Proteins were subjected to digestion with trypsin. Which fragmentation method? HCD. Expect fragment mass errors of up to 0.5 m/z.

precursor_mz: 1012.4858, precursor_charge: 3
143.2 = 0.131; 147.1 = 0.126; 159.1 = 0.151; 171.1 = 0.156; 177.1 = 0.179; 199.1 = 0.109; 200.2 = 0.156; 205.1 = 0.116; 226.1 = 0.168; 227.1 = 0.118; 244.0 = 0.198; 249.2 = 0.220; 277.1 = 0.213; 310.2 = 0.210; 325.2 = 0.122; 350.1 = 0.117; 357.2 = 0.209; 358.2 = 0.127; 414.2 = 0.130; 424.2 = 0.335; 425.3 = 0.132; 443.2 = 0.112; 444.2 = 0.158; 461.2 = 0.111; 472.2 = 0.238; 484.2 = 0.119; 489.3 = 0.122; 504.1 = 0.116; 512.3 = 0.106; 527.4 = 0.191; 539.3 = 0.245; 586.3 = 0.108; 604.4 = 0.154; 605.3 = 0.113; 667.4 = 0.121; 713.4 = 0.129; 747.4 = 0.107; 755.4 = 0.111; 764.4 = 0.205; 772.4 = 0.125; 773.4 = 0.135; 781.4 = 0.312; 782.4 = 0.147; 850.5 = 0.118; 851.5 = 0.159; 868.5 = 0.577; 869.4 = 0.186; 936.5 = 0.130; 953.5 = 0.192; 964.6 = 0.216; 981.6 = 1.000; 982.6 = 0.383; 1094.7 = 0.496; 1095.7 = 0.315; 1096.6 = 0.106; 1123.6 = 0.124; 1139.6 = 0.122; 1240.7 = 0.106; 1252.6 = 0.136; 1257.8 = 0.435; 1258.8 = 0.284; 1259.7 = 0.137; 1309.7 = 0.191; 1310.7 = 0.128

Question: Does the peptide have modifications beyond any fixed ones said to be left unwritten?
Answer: Modifications to report: none.

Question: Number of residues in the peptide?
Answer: Length: 26 residues.

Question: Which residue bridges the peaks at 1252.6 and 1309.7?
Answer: Here the gap is 57.1, a match for glycine (G) with its residue mass of 57.0.

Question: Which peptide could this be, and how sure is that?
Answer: GFGNIDGEYWLGLENIYLLSNQDNYK [99%]

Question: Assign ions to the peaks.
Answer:
147.1 y1
159.1 imm. W
177.1 a2
205.1 b2
310.2 y2
424.2 y3
425.3 y3 isotope
489.3 b5
539.3 y4
586.3 b6-H2O
604.4 b6
667.4 y5
764.4 y6-NH3
772.4 b8-H2O
773.4 b8-NH3
781.4 y6
782.4 y6 isotope
850.5 y7-H2O
851.5 y7-NH3
868.5 y7
869.4 y7 isotope
936.5 b9-NH3
953.5 b9
964.6 y8-NH3
981.6 y8
982.6 y8 isotope
1094.7 y9
1095.7 y9 isotope
1123.6 y18++
1139.6 b10
1252.6 b11
1257.8 y10
1258.8 y10 isotope
1309.7 b12
1310.7 b12 isotope

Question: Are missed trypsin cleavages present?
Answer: It has none.

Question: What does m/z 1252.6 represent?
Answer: The ion observed at m/z 1252.6 is b11. It represents the first 11 residues (GFGNIDGEYWL), charge 1+.

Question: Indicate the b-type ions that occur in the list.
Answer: b2, b5, b6, b9, b10, b11 and b12.

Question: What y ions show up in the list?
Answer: y1, y2, y3, y4, y5, y6, y7, y8, y9, y10 and y18.